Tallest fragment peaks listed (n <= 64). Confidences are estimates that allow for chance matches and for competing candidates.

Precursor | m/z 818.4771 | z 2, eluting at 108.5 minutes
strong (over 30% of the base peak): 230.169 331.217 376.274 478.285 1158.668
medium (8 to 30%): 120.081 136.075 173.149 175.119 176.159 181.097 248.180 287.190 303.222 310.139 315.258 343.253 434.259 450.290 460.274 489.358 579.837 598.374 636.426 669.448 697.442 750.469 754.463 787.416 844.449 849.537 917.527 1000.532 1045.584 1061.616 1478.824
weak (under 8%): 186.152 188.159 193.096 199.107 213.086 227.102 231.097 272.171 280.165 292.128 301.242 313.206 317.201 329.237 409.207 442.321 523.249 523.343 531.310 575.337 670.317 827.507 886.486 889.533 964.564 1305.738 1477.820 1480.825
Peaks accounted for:
y1	376.274
y2	489.358
y3	636.426
y4	750.469
y5	849.537
y6	964.564
y7	1061.616
y7 2+	531.310
y8	1158.668
y8 2+	579.837
y9	1305.738
b1	331.217
b2	478.285
b3	575.337
b5	787.416
b6	886.486
b7	1000.532
b2-H2O	460.274
a1	303.222
a2	450.290
PD internal	213.086
PPD internal	310.139
PPDV internal	409.207
PPDVN internal	523.249
PPDVNF internal	670.317
F immonium	120.081
tag ion	230.169
Candidate: (+229.16)-TFPPDVNFLK(+229.16), near certain
PTMs: a TMT 6/10/11-plex tag on the N-terminus and a TMT 6/10/11-plex tag on K10 | Molecular formula: C73[13C]8H124N14[15N]2O19 | Calculated monoisotopic mass: 1634.9438 Da | Cleavages seen: 9 of 9 | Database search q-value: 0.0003 | Protein match: Protein clueless (clu, A1ZAB5) | Taxon: Drosophila melanogaster | Neutral mass: 1634.940 Da | Residues the ladder does not order: none

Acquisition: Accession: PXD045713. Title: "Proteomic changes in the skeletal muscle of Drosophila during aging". The specimen is from Drosophila melanogaster. Sample conditions: run type: fraction series; strain: w1118; material: thorax (skeletal muscle), male; mixed conditions: age 1 week and 8 weeks; fraction: 4. The protease used was trypsin. Setup: Orbitrap Fusion, HCD.